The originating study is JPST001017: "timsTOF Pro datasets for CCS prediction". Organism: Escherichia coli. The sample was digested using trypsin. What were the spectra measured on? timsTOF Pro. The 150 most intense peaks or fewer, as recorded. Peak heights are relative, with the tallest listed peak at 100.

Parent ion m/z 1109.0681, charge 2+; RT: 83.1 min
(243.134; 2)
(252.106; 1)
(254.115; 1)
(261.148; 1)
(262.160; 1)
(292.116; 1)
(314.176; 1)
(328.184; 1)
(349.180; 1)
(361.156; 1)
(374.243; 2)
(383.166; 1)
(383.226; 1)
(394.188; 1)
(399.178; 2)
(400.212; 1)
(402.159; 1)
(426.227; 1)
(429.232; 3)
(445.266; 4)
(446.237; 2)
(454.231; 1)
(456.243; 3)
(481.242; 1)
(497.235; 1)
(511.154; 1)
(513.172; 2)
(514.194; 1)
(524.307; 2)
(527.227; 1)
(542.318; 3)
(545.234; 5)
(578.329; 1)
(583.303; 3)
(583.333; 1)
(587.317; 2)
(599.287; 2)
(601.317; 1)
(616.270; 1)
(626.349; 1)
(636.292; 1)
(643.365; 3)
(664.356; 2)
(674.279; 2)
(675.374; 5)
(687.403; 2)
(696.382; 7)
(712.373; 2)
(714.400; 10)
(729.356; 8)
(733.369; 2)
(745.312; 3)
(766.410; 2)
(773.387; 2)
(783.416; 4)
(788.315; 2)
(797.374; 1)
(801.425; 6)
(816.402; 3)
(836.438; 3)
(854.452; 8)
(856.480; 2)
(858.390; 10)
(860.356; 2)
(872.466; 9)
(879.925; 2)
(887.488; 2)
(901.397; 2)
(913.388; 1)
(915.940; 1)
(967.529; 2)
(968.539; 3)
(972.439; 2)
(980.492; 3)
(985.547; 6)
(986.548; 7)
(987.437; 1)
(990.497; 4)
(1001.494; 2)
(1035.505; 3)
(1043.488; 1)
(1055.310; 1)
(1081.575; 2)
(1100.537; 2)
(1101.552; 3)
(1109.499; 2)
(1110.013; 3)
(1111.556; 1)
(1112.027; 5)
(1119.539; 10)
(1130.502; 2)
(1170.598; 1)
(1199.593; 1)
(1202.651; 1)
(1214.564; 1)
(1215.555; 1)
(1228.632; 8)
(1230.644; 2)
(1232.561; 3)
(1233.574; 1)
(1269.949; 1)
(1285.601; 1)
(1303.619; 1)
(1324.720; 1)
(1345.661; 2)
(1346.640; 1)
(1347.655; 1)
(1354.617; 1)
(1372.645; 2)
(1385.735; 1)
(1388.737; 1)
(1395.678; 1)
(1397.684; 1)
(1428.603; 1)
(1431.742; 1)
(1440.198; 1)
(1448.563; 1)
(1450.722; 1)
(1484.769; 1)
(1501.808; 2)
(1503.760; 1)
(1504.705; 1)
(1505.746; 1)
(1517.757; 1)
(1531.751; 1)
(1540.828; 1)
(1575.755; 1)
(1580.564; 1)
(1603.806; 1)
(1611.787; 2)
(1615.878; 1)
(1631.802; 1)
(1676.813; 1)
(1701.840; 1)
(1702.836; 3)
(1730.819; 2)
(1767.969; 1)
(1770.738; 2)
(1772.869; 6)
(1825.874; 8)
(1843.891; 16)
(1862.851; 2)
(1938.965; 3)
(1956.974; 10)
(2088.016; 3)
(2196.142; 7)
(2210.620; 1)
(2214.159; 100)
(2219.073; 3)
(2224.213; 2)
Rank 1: IVDTLTASALNEPSAM(+15.99)AAALEL (firm, 99%)
Modified residues: oxidation on M16 | Protein: Malonyl CoA-acyl carrier protein transacylase (fabD, Q8X8I7) | Protein positions: 288-309 | Order taken from the database: I1-D3, N11-E12, P13-A17, E21-L22
Peak assignments: 243.134 = y2-H2O, 261.148 = y2, 328.184 = b3, 429.232 = b4, 445.266 = y4, 524.307 = b5-H2O, 542.318 = b5, 545.234 = int PSAM(+15.99)AA, 643.365 = b6, 696.382 = b7-H2O, 714.400 = b7, 783.416 = b8-H2O, 801.425 = b8, 854.452 = b9-H2O, 872.466 = b9, 967.529 = b10-H2O, 985.547 = b10, 986.548 = b10 iso1, 1081.575 = b11-H2O, 1100.537 = precursor-NH3++, 1214.564 = y12-H2O, 1228.632 = b12, 1232.561 = y12, 1233.574 = y12 iso1, 1345.661 = y13, 1395.678 = b14-NH3, 1701.840 = b17, 1772.869 = b18, 1825.874 = b19-H2O, 1843.891 = b19, 1938.965 = b20-H2O, 1956.974 = b20